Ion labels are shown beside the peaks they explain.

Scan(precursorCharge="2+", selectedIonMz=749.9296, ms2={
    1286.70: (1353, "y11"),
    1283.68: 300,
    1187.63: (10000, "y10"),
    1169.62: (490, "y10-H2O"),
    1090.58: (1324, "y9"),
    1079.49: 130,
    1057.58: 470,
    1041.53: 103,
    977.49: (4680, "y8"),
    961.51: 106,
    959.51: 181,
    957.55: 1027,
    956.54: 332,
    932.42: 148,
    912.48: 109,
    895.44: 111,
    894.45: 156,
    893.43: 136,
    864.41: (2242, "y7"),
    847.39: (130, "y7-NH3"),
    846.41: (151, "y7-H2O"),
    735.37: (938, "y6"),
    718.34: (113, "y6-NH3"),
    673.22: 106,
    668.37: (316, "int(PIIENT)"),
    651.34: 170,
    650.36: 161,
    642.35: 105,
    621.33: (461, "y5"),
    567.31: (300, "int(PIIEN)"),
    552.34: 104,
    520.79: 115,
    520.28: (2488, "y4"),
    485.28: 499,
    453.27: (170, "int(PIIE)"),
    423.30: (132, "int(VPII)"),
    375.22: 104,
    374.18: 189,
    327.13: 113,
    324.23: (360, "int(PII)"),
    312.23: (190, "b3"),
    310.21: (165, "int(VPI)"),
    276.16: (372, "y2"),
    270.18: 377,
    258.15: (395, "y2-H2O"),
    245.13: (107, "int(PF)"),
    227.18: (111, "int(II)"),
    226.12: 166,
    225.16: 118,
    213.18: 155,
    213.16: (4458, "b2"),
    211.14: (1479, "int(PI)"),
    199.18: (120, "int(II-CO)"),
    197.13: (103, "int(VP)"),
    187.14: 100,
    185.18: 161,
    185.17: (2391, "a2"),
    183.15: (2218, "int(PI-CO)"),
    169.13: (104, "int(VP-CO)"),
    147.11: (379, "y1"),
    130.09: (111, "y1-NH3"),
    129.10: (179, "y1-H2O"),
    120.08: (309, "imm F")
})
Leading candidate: LVVPIIENTPFEK
Probability correct: 99%
Modifications: none
Theoretical neutral mass: 1497.8443 Da
Mass error: +0.2 ppm
Intensity explained: 87%
Backbone bonds with an ion: 10 of 12
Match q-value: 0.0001
Residues the ladder does not order: L1-V2, P10-F11

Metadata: Organisms in this study: Spodoptera frugiperda and Trichoplusia ni. The sample: strain: High Five; material: cells; extract: tryptic peptides, high pH reversed-phase prefractionated; method: MaxQuant Andromeda peak list, HCD FTMS. The digest was prepared with trypsin. The peak lists were processed by MaxQuant, which moves fragments of known charge to their 1+ m/z.